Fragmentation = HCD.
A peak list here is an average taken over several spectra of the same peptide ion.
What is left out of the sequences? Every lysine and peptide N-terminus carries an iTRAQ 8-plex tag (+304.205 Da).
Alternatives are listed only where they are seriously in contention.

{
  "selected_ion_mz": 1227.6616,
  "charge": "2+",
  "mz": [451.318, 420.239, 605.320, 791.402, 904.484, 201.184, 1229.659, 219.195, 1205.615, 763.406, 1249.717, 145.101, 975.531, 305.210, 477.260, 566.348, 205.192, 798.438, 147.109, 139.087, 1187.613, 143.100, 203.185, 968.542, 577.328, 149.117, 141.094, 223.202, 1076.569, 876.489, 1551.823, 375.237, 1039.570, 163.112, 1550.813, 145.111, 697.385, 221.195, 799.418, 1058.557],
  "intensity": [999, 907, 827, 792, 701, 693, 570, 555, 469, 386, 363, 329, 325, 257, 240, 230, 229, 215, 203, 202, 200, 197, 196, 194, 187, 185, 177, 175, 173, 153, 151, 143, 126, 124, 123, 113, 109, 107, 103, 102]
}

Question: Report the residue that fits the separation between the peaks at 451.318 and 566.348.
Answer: They sit 115.030 apart, and that matches aspartate (D) (residue mass 115.027).

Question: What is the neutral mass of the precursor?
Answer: The calculation (m/z − 1.00728) × 2 returns 2453.309 Da.

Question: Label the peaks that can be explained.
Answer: 451.32 = y(1) +K | 566.35 = y(2) +D | 697.39 = y(3) +M | 798.44 = y(4) +T | 968.54 = y(6) +GL | 1039.57 = y(7) +A | 1249.72 = y(9) +PL | 420.24 = b(1) +D | 477.26 = b(2) +G | 605.32 = b(3) +Q | 791.40 = b(4) +W | 904.48 = b(5) +I | 975.53 = b(6) +A | 1076.57 = b(7) +T | 1205.62 = b(8) +E | 1058.56 = b(7)-H2O | 1187.61 = b(8)-H2O | 577.33 = a(3) | 763.41 = a(4) | 876.49 = a(5) | 305.21 = cleaved tag

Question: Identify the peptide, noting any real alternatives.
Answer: DGQWIATEPLAGLTMDK 99%

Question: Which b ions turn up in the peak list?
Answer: b1, b2, b3, b4, b5, b6, b7 and b8.

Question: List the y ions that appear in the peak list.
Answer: y1, y2, y3, y4, y6, y7 and y9.